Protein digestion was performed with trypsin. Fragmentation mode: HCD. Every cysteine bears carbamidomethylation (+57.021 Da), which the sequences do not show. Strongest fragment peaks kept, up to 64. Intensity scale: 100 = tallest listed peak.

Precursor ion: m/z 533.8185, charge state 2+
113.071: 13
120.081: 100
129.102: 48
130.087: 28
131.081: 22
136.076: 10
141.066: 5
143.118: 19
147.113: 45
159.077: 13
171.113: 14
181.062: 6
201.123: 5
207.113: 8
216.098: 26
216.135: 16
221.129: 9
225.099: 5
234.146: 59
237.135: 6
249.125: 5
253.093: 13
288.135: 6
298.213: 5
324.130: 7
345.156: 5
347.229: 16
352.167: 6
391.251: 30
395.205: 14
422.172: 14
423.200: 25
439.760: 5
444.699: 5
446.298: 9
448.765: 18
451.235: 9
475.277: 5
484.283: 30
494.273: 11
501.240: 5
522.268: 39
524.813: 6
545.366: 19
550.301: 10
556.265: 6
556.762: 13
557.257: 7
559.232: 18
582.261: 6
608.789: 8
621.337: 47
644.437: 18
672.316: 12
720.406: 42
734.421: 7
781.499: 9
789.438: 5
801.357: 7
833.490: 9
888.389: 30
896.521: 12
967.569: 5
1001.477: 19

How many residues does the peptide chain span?
Residues: 10.

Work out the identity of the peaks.
m/z 147.113: y1
m/z 234.146: y2
m/z 347.229: y3
m/z 446.298: y4
m/z 545.366: y5
m/z 644.437: y6
m/z 781.499: y7
m/z 391.251: y7 2+
m/z 896.521: y8
m/z 448.765: y8 2+
m/z 484.283: y9 2+
m/z 171.113: b2
m/z 423.200: b4
m/z 522.268: b5
m/z 621.337: b6
m/z 720.406: b7
m/z 833.490: b8
m/z 129.102: y1-H2O
m/z 130.087: y1-NH3
m/z 216.135: y2-H2O
m/z 439.760: y8-H2O 2+
m/z 475.277: y9-H2O 2+
m/z 143.118: a2
m/z 395.205: a4
m/z 494.273: a5
m/z 524.813: p-H2O 2+
m/z 201.123: internal IS
m/z 225.099: internal DH-CO
m/z 237.135: internal HV
m/z 253.093: internal DH
m/z 298.213: internal VVV
m/z 324.130: internal ADH

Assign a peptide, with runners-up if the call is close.
VADHVVVISK
Chance of being right: 99%

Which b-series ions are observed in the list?
b2, b4, b5, b6, b7 and b8.

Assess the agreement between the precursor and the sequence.
Theory gives m/z 533.8164; the error is then +3.9 ppm.